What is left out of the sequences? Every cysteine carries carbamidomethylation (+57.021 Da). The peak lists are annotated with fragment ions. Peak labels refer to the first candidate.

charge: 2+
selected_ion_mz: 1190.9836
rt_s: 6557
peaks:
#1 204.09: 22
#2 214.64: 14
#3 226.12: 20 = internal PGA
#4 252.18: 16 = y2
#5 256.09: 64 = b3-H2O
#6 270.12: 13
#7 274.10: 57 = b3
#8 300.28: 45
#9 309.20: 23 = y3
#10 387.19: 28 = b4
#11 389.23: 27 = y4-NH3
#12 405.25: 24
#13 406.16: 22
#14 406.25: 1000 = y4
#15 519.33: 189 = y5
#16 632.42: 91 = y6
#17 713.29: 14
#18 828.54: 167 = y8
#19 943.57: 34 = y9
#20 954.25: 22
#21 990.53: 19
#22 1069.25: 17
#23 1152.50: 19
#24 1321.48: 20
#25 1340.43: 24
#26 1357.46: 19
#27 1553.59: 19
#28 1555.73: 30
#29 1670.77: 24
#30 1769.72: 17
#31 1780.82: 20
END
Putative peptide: DSALQDT[+79.9663]DDS[+79.9663]DDDPVLIPGAR[+6.0201], 90%
Molecular formula: C84[13C]6H145N25O46P2 | Monoisotopic mass: 2379.9452 Da | Error: +3.1 ppm | Share of listed intensity explained: 81% | Species: Homo sapiens | Precursor neutral mass: 2379.953 Da

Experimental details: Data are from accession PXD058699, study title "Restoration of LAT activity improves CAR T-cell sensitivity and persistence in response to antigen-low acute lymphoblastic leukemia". In terms of species, the sample is from Homo sapiens. Conditions of this sample: strain: Jurkat (CD22BBz CAR clone) co-incubated with NALM6; material: cells; time: 15 min co-incubation; extract: phosphopeptides (TiO2 and Fe-NTA enrichment); fraction: high pH fraction 5. The peptides result from digestion with trypsin. The instrument was Q Exactive HF-X, and the fragmentation method was HCD.